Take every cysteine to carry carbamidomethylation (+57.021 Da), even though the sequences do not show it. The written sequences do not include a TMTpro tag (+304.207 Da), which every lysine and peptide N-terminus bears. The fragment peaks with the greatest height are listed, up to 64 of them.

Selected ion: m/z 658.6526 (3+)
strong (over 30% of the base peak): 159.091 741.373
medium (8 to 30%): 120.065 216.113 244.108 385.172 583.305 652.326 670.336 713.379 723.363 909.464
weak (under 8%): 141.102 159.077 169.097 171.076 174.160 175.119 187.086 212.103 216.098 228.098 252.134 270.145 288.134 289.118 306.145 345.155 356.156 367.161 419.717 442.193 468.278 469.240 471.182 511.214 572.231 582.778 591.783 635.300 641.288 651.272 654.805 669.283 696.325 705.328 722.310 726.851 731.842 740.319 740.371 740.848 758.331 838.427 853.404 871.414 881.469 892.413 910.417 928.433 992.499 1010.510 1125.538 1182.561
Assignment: YDSAPATDGSGTALGWT
Confidence in the match: very strong
Mods: only the fixed ones; Theoretical neutral mass: 1972.9339 Da; Bond coverage: 11 of 16; Taxon: Streptomyces avidinii; Measured neutral mass: 1972.936 Da
Explained peaks:
y1: 120.065
int. AP-CO: 141.102
int. SA: 159.077
imm(W): 159.091
int. AP: 169.097
int. GW-CO: 216.113
int. GW: 244.108
int. PAT-H2O: 252.134
int. PAT: 270.145
y2-H2O: 288.134
y2: 306.145
y3-H2O: 345.155
int. PATD: 385.172
int. PATDG: 442.193
b1: 468.278
b2: 583.305
b3-H2O: 652.326
b3: 670.336
a4: 713.379
b4-H2O: 723.363
b4: 741.373
b5: 838.427
a6: 881.469
b6: 909.464
b7-H2O: 992.499
b7: 1010.510
b8: 1125.538
b9: 1182.561

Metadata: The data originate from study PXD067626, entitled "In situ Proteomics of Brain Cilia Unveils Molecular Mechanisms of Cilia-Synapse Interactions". Source species: Mus musculus. Conditions of this sample: extract: streptavidin-enriched biotinylated proteins. Peptides were produced with trypsin as the protease. Fragmentation mode: HCD.